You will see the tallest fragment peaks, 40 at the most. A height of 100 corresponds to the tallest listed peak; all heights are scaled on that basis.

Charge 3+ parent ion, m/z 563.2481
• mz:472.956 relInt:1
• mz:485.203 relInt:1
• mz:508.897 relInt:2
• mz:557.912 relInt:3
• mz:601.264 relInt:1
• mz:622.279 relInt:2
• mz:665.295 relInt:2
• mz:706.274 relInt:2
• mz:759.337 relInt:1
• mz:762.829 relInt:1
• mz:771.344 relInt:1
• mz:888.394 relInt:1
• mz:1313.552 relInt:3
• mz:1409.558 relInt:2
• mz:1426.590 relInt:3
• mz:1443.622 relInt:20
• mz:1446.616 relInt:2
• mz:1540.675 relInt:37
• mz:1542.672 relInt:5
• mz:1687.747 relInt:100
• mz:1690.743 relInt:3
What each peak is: 601.26 y(9)++, 622.28 y(4)+, 665.30 y(10)++, 759.34 y(5)+, 1426.59 y(11)-NH3+, 1443.62 y(11)+, 1540.68 y(12)+, 1687.75 precursor+
Peptide matches: {"FPNQN(deam)QAQHC(cam)WTR": 0.60, "FPNQNQAQ(deam)HC(cam)WTR": 0.20}
Localization is not certain.
Neutral mass: 1686.722 Da

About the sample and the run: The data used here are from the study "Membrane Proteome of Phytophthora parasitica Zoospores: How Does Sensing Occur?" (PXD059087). Organism of origin: Phytophthora nicotianae. Experimental condition: material: zoospore flagella membrane fraction; time: zoospore stage; medium: V8 liquid medium, then 2% water agar for 7 days, zoospores released in water; extract: membrane-enriched (Mem-PER), SDS-PAGE gel band in-gel tryptic digest. Protease used: trypsin. Measurements were performed with timsTOF Pro as the instrument.